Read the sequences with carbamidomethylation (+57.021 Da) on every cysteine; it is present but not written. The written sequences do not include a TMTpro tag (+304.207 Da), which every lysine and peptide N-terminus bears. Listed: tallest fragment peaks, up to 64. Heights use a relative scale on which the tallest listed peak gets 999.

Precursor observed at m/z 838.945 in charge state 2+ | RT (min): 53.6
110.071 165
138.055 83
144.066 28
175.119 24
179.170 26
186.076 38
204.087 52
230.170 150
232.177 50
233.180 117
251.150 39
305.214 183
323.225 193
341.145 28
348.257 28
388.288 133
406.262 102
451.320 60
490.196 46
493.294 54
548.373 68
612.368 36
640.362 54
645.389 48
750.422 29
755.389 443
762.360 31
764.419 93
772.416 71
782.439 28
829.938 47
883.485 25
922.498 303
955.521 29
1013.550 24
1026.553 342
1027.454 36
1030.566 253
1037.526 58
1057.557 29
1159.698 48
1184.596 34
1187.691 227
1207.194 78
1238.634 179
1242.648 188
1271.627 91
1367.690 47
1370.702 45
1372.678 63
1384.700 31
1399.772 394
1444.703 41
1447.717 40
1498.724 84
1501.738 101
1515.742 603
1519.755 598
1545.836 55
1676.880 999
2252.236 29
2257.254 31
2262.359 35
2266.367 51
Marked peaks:
- 305.214: tag ion
- 341.145: int(PDQ)
- 406.262: b1
- 490.196: y4
- 493.294: b2
- 612.368: a3
- 640.362: b3
- 645.389: int(DKP)
- 755.389: b4
- 764.419: b8^2
- 782.439: int(SFDK)
- 829.938: prec-H2O^2
- 922.498: y5
- 1037.526: y6
- 1159.698: a5
- 1184.596: y7
- 1187.691: b5
- 1271.627: y8
- 1399.772: b7
- 1676.880: prec
Ranked matches:
#1 TSFDKPDQM - 99%
Mods: only the fixed ones
Molecular formula: C61[13C]14H119N13[15N]4O23S
Explained intensity: 43%
Organism: Rattus norvegicus
Termini: one end was not made by the enzyme
Order not fixed by the main ion series: P6-D7

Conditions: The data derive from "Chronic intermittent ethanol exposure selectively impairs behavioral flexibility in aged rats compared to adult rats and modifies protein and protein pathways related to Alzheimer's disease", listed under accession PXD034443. In terms of species, the sample is from Rattus norvegicus. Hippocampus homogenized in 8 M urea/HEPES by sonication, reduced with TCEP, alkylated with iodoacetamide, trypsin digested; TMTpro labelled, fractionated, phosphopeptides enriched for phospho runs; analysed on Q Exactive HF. The sample: material: hippocampus; time: aged (70 weeks old at start); tmt mix: ethanol gavage and water gavage rats; fraction: 1. The proteins underwent trypsin digestion. Source instrument: Q Exactive HF.